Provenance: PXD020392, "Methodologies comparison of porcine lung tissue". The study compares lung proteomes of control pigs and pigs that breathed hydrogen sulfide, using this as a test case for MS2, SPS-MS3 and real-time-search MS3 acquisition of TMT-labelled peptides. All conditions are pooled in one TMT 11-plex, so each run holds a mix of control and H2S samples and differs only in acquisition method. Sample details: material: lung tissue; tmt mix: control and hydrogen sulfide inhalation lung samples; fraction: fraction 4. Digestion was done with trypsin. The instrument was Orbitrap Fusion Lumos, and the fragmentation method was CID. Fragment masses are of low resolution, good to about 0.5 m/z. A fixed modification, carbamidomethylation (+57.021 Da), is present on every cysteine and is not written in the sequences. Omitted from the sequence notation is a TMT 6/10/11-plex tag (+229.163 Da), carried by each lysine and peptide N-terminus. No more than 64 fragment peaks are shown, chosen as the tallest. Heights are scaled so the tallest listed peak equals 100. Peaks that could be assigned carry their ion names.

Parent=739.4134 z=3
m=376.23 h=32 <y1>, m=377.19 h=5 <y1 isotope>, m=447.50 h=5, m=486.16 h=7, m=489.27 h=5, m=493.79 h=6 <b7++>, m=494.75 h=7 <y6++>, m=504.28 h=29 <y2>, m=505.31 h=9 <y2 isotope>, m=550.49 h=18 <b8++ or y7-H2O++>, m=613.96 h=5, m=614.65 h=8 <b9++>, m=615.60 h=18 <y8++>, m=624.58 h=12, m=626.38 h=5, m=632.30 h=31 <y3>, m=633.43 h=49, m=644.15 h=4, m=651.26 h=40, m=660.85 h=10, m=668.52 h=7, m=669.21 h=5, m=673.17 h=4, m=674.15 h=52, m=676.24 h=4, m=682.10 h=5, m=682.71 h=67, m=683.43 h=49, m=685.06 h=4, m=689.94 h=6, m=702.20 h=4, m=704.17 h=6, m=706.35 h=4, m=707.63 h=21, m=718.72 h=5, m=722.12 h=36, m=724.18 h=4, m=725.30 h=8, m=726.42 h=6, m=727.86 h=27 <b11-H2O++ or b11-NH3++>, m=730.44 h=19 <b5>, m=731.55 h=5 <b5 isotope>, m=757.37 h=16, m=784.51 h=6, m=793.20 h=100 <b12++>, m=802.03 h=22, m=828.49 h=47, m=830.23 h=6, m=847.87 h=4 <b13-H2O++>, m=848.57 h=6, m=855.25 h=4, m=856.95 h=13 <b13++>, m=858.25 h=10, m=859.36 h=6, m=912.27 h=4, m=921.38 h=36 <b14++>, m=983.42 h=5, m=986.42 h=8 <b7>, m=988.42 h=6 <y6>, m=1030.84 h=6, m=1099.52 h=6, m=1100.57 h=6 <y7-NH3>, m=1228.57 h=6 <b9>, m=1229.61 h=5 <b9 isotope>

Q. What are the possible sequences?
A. SAQTIQQLEDQLQQK
Probability correct: 0.99
Also possible: none close

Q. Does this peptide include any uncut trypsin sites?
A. No site was missed.